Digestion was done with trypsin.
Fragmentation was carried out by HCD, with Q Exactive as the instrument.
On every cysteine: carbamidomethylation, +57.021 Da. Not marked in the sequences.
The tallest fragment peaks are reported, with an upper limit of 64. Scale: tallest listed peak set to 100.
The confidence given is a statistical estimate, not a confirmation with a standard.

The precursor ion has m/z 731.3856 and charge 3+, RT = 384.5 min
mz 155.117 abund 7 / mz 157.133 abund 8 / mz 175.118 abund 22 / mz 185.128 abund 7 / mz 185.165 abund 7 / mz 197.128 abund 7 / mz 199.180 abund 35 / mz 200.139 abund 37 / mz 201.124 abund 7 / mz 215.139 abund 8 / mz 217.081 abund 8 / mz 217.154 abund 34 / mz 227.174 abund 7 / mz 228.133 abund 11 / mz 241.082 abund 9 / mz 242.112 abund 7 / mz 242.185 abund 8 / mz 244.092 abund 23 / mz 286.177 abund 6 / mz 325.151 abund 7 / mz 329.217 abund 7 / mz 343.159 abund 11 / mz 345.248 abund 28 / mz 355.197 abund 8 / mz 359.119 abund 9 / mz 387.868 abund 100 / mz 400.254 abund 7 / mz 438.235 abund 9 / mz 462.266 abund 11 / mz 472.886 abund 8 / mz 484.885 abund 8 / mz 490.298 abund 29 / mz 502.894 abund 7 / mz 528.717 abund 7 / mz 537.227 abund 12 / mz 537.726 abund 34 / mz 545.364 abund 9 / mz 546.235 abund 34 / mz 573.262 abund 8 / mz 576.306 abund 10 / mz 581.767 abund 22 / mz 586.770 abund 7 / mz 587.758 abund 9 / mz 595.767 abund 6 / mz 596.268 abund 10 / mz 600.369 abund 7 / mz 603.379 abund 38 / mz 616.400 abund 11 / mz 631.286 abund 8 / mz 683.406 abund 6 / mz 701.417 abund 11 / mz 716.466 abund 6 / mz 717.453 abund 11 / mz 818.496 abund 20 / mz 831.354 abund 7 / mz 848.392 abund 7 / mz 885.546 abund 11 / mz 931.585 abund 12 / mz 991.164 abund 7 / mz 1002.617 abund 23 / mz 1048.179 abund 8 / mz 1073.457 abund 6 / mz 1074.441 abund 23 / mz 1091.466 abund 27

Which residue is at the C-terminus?
Valine, V.

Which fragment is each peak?
y2: 217.154
y3: 345.248
y5: 545.364
y6: 616.400
y7: 717.453
y8: 818.496
y9: 931.585
y10: 1002.617
b2: 244.092
b3: 343.159
b9: 1091.466
b9^2: 546.235
b10^2: 595.767
b11^2: 631.286
b3-H2O: 325.151
b7-NH3: 831.354
b9-H2O: 1073.457
b9-NH3: 1074.441
b9-H2O^2: 537.227
b9-NH3^2: 537.726
int ALT: 286.177
int SLK: 329.217
int DEN: 359.119
int ASLK: 400.254

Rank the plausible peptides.
QDVKDFDENVALTTASLKVV, 99%

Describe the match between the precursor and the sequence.
Computed m/z 731.3864, giving -1.0 ppm error.